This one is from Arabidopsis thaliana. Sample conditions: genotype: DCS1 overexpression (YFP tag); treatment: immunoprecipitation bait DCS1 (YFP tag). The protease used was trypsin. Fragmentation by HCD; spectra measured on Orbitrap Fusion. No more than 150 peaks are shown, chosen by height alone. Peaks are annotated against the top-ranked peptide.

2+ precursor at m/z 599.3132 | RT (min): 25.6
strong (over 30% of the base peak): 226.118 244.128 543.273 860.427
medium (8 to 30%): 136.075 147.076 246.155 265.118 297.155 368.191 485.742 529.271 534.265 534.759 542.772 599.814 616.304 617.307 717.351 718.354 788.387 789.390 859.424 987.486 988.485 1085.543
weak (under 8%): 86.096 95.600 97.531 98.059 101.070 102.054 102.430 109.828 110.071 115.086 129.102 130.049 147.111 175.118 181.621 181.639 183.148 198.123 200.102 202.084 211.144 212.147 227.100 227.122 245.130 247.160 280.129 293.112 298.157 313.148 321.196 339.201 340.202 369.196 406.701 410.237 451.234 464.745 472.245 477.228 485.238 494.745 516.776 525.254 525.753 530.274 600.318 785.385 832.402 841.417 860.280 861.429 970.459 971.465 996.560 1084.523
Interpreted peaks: {"175.118": "y1", "246.155": "y2", "472.245": "y4", "529.271": "y5", "616.304": "y6", "717.351": "y7", "788.387": "y8", "859.424": "y9", "987.486": "y10", "1084.523": "y11", "542.772": "y11^2", "211.144": "b2", "339.201": "b3", "410.237": "b4", "841.417": "y9-H2O", "970.459": "y10-NH3", "485.238": "y10-H2O^2", "534.265": "y11-NH3^2", "321.196": "b3-H2O", "183.148": "a2", "226.118": "internal AAT-H2O", "244.128": "internal AAT", "297.155": "internal PQA", "368.191": "internal PQAA", "86.096": "L/I immonium", "101.070": "Q immonium", "102.054": "E immonium", "212.147": "b2 iso1", "227.122": "internal AAT-H2O iso1", "245.130": "internal AAT iso1", "247.160": "y2 iso1", "298.157": "internal PQA iso1", "369.196": "internal PQAA iso1"}
Plausible peptides: {"IPQAATSGPEAR": "99%"}
PTMs: none; Molecular formula: C50H84N16O18; Theoretical neutral mass: 1196.6149 Da; Precursor mass error: -2.6 ppm; Share of listed intensity explained: 40%